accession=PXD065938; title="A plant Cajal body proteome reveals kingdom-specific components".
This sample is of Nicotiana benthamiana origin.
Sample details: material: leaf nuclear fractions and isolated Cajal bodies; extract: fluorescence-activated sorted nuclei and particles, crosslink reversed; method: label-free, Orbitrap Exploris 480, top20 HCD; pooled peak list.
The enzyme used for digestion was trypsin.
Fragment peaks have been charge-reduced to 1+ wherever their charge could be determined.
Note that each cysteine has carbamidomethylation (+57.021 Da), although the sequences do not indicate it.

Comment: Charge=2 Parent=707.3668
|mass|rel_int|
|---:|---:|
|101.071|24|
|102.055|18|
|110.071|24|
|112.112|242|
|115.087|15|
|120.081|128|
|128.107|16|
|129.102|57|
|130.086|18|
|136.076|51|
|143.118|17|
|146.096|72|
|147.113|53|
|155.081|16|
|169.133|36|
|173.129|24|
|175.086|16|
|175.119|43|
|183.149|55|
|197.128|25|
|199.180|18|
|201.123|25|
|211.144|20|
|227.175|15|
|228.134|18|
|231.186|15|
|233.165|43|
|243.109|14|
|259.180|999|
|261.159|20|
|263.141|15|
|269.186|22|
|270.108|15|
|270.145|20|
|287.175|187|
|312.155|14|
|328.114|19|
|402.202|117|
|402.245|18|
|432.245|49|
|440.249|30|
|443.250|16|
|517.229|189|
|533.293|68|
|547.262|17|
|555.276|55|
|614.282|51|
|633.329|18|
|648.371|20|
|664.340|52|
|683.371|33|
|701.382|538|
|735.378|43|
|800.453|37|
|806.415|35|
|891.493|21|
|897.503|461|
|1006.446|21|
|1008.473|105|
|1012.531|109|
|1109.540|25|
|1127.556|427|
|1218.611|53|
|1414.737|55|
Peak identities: 147.113 -> y1, 432.245 -> y4, 533.293 -> y5, 701.382 -> y7, 800.453 -> y8, 897.503 -> y9, 1012.531 -> y10, 1127.556 -> y11, 287.175 -> b2, 402.202 -> b3, 517.229 -> b4, 614.282 -> b5, 129.102 -> y1-H2O, 130.086 -> y1-NH3, 683.371 -> y7-H2O, 440.249 -> y9-H2O++, 1109.540 -> y11-H2O, 555.276 -> y11-H2O++, 146.096 -> a1, 259.180 -> a2, 169.133 -> int. PV-CO, 197.128 -> int. PV, 270.145 -> int. PAT, 312.155 -> int. DPV, 328.114 -> int. DDP, 120.081 -> imm. F
Match: [Delta:H(2)C(2)]-FIDDPVPATGLDK (prob. 0.75); or something else (prob. 0.25)